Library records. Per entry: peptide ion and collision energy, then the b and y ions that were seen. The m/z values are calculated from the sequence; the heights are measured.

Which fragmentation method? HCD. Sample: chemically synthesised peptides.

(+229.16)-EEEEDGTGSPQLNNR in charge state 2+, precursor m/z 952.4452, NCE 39
175.119 | 26 y1+
289.162 | 10 y2+
359.213 | 39 b1+
403.205 | 10 y3+
488.255 | 25 b2+
617.298 | 23 b3+
741.400 | 21 y6+
746.341 | 27 b4+
861.368 | 74 b5+
918.389 | 8 b6+
1043.523 | 100 y10+
1076.458 | 12 b8+
1158.550 | 14 y11+
1163.490 | 33 b9+
1287.592 | 16 y12+
1388.601 | 9 b11+
1416.635 | 9 y13+
1545.678 | 13 y14+

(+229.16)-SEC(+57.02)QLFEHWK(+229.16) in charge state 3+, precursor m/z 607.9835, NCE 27
317.202 | 1 b1+
350.211 | 77 y3++
376.276 | 55 y1+
414.732 | 17 y4++
446.245 | 6 b2+
488.266 | 19 y5++
544.808 | 5 y6++
562.355 | 100 y2+
606.275 | 7 b3+
630.798 | 80 b8++
688.853 | 4 y8++
699.414 | 37 y3+
723.837 | 14 b9++
734.334 | 28 b4+
828.457 | 18 y4+
847.418 | 29 b5+
975.525 | 7 y5+
994.487 | 13 b6+
1123.529 | 27 b7+
1260.588 | 1 b8+

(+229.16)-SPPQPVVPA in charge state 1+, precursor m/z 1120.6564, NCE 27
187.108 | 2 y2+
317.202 | 5 b1+
414.255 | 1 b2+
482.297 | 4 y5+
639.366 | 48 b4+
707.409 | 1 y7+
736.419 | 2 b5+
804.461 | 100 y8+
835.488 | 28 b6+
934.556 | 100 b7+
1031.609 | 1 b8+

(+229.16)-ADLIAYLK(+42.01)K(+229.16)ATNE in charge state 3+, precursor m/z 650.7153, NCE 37
148.060 | 4 y1+
262.103 | 21 y2+
301.207 | 3 b1+
363.151 | 5 y3+
416.234 | 26 b2+
434.188 | 4 y4+
529.318 | 52 b3+
642.402 | 57 b4+
713.440 | 100 b5+
758.979 | 40 b9++
791.446 | 27 y5+
794.497 | 13 b10++
845.021 | 4 b11++
876.503 | 35 b6+
902.043 | 1 b12++
961.552 | 20 y6+
989.587 | 11 b7+
1074.636 | 8 y7+
1159.692 | 2 b8+
1237.699 | 2 y8+

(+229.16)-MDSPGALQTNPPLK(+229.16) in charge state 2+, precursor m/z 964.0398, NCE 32
361.211 | 8 b1+
376.276 | 19 y1+
476.238 | 44 b2+
489.360 | 2 y2+
563.270 | 22 b3+
586.413 | 13 y3+
660.322 | 1 b4+
682.909 | 3 y11++
683.465 | 100 y4+
717.344 | 5 b5+
788.381 | 18 b6+
797.508 | 12 y5+
898.556 | 10 y6+
901.465 | 16 b7+
1026.615 | 6 y7+
1029.524 | 12 b8+
1130.571 | 7 b9+
1139.699 | 4 y8+
1210.736 | 1 y9+
1244.614 | 32 b10+
1267.757 | 2 y10+
1341.667 | 2 b11+
1364.810 | 7 y11+
1451.842 | 7 y12+
1551.804 | 2 b13+
1566.869 | 2 y13+

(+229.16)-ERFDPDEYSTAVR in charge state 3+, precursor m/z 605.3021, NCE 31
175.119 | 6 y1+
258.161 | 1 b2++
389.208 | 100 b4++
446.272 | 1 y4+
495.248 | 9 b6++
533.304 | 3 y5+
559.769 | 2 b7++
696.367 | 3 y6+
735.341 | 2 b10++
770.859 | 4 b11++
777.409 | 1 b4+
820.394 | 2 b12++
825.410 | 8 y7+
1037.490 | 42 y9+

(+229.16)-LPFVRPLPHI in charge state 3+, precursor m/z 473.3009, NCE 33
132.102 | 3 y1+
269.161 | 4 y2+
343.254 | 7 b1+
366.214 | 4 y3+
421.776 | 10 b5++
470.303 | 4 b6++
526.845 | 100 b7++
538.324 | 3 y9++
575.371 | 16 b8++
587.375 | 4 b3+
643.900 | 15 b9++